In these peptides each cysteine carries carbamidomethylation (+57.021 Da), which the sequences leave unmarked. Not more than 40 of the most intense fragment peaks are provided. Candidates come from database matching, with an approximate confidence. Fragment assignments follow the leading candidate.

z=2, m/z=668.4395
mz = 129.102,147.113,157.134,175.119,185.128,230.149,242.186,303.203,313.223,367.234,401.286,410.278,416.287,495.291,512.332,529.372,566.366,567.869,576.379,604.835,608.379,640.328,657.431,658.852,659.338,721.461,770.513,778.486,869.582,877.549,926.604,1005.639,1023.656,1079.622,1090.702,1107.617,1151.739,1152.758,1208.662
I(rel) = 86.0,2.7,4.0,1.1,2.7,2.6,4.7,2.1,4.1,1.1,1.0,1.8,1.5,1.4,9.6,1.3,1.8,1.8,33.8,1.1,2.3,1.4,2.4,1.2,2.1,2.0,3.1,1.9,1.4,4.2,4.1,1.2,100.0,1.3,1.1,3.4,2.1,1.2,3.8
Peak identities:
147.113  y1 +K
303.203  y3 +GV
416.287  y4 +L
529.372  y5 +I
657.431  y6 +Q
770.513  y7 +I
869.582  y8 +V
926.604  y9 +G
1023.656  y10 +P
512.332  y10++
576.379  y11++ +K
185.128  b2 +AL
313.223  b3 +K
410.278  b4 +P
566.366  b6 +GV
1090.702  b11
129.102  y1-H2O
567.869  y11-NH3++
157.134  a2
242.186  internal LK
367.234  internal PGVI
495.291  internal PGVIQ
608.379  internal PGVIQI
Peptide call: ALKPGVIQILGVK (0.99)
Mods: none
Chemical formula: C63H114N16O15
Error: -0.4 ppm
Explained intensity: 90%
Precursor neutral mass: 1334.864 Da
Stretches of unproven order: A1-L2

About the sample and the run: Sample details: run type: standard. Fragmentation mode: HCD. Origin: chemical peptide synthesis.